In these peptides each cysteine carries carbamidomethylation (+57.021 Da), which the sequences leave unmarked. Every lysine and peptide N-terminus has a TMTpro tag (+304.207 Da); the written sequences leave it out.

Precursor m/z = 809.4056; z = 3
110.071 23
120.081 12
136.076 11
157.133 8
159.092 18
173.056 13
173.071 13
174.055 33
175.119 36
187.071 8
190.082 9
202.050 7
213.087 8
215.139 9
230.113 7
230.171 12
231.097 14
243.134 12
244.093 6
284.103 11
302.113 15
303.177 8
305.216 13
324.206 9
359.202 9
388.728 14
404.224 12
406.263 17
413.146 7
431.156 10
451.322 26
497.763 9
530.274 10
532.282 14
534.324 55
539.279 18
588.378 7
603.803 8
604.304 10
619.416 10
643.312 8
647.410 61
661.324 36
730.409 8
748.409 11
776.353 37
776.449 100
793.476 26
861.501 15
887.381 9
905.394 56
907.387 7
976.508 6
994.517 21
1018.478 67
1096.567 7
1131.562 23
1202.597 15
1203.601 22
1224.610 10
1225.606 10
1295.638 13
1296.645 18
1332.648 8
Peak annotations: 175.119 y1 +R; 303.177 y2 +Q; 404.224 y3 +T; 532.282 y4 +Q; 661.324 y5 +E; 776.353 y6 +D; 905.394 y7 +E; 1018.478 y8 +L; 1131.562 y9 +I; 1202.597 y10 +A; 406.263 b1 +T; 534.324 b2 +Q; 647.410 b3 +L; 776.449 b4 +E; 994.517 b5 +W(+31.99); 1224.610 b7 +TE; 1295.638 b8 +A; 643.312 y5-H2O; 887.381 y7-H2O; 976.508 b5-H2O; 619.416 a3; 213.087 int(TE-H2O); 215.139 int(LE-CO); 230.113 int(QT); 231.097 int(TE); 243.134 int(LE); 159.092 immonium W; 305.216 cleaved tag; 1203.601 y10 isotope; 1225.606 b7 isotope; 1296.645 b8 isotope
Top candidate: TQLEW(+31.99)TEAILEDEQTQR [0.90]
Calculated monoisotopic mass: 2425.1934 Da
Matched intensity: 65%
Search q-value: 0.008
Protein match: Ribosome-binding protein 1 (RRBP1, Q9P2E9)
Residues: 1292-1308
Taxon: Homo sapiens
Measured neutral mass: 2425.195 Da
Order taken from the database: T6-E7

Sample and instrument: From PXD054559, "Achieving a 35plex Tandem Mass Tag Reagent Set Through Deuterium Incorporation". The sample comes from Homo sapiens. Conditions of this sample: material: cells. Digested with trypsin. For these spectra the fragmentation method was HCD.